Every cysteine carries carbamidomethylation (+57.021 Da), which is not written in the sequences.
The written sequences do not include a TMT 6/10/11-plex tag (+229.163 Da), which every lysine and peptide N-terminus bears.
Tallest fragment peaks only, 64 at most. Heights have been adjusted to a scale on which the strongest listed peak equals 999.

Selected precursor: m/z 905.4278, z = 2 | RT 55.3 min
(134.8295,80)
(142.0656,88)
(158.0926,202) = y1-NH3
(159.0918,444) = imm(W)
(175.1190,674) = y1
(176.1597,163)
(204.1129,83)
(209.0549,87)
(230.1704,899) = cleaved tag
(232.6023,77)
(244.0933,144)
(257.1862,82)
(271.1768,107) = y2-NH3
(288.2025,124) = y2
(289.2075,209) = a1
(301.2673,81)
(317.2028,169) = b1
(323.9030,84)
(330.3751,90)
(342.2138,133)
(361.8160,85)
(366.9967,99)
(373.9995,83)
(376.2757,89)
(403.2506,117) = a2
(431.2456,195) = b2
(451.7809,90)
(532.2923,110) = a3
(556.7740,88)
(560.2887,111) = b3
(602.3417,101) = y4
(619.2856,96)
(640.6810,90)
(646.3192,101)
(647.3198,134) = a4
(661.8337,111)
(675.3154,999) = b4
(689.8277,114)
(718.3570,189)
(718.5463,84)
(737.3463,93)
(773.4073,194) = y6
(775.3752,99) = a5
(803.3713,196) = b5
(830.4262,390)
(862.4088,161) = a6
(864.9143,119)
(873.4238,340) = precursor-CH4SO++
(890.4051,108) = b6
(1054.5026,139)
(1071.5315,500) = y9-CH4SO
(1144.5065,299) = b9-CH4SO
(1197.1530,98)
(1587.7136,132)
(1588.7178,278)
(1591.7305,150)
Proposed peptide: SNEDQSM[+15.9949]GNWQIR
How sure: high, 99%
Modifications: oxidation on M7 | Elemental formula: C71[13C]4H117N22[15N]O27S | Monoisotopic mass: 1808.8315 Da | Error: +5.3 ppm | Matched intensity: 62% | Bonds covered: 10 of 12 | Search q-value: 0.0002 | Protein's organism: Mus musculus

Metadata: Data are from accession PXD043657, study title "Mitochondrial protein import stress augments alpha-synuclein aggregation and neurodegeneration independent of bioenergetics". Source species: Mus musculus. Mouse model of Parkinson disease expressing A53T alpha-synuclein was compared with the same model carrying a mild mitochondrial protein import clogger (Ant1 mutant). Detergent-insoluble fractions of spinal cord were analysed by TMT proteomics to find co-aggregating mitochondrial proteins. The digest was prepared with trypsin. Acquisition instrument: Orbitrap Fusion Lumos.